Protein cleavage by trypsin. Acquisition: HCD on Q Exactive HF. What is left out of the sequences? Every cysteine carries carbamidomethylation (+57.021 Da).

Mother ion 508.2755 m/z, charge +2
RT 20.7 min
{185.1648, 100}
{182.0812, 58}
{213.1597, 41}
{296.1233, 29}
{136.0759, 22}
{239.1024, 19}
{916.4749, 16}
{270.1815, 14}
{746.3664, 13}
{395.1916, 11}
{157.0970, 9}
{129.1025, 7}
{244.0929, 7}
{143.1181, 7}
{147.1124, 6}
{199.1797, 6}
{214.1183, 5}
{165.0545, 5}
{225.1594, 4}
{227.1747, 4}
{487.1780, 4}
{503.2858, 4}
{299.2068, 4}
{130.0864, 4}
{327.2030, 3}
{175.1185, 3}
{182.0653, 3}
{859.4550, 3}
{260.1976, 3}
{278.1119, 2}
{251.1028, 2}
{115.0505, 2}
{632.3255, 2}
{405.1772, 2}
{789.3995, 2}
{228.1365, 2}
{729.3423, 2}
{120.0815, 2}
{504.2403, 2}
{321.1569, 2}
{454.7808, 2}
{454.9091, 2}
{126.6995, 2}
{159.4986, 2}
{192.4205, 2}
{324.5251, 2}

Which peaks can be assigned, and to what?
129.1025 a2+; 130.0864 y1-NH3+; 147.1124 y1+; 157.0970 b2+; 260.1976 y2+; 270.1815 b3+; 503.2858 y4+; 632.3255 y5+; 729.3423 y6-NH3+; 746.3664 y6+; 859.4550 y7+; 916.4749 y8+

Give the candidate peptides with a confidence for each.
VGINENEIK
Confidence: almost certain, 99%
Also possible: none in contention

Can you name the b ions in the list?
b2 and b3.

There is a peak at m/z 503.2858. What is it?
mz=503.2858; ion=y4+; description=the last 4 residues (NEIK), charge 1+

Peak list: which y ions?
y1, y2, y4, y5, y6, y7 and y8.

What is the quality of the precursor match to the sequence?
Error in ppm: +1.8 (calculated m/z 508.2746).